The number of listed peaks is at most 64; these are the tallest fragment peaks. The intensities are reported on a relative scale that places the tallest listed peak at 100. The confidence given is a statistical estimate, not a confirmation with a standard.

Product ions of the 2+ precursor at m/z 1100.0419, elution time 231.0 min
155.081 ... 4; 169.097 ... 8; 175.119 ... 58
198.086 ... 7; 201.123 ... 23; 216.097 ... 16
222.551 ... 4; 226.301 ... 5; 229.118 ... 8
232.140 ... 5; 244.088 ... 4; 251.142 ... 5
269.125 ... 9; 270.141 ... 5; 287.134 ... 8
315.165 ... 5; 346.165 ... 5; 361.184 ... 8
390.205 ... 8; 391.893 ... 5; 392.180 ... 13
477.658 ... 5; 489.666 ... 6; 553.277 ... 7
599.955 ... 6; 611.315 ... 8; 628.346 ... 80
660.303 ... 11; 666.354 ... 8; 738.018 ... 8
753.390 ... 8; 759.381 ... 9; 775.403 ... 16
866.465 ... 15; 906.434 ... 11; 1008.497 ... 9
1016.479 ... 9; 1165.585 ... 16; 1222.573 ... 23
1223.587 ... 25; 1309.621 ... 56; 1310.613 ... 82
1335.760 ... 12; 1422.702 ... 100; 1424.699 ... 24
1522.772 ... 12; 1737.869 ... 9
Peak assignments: 175.119 y_1 +R; 361.184 y_3 +AD; 628.346 y_6 +PGI; 775.403 y_7 +F; 906.434 y_8 +M; 1165.585 y_11 +GTT; 1222.573 y_12 +G; 1309.621 y_13 +S; 1422.702 y_14 +L; 229.118 b_2 +DL; 392.180 b_3 +Y; 1424.699 b_14; 611.315 y_6-NH3; 660.303 b_6-H2O; 759.381 b_7-H2O; 201.123 a_2; 155.081 int. PG; 198.086 int. NT-H2O; 216.097 int. NT; 269.125 int. ANT-H2O; 287.134 int. ANT; 315.165 int. NTV; 1223.587 y_12 isotope
Call: DLYANTVLSGGTTMFPGIADR, probability 0.99
Modified residues: none
Formula: C96H151N25O32S
Explained intensity: 68%
Bond coverage: 11 of 20
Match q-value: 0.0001
Measured neutral mass: 2198.069 Da

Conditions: The biological material was derived from Schistosoma mansoni. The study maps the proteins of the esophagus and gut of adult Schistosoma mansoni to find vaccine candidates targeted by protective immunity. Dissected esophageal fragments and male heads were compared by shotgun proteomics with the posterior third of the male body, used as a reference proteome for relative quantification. Recorded for this sample: material: male posterior third (back end); time: adult, 45 days after mouse infection; sex: male. Proteins were digested with trypsin.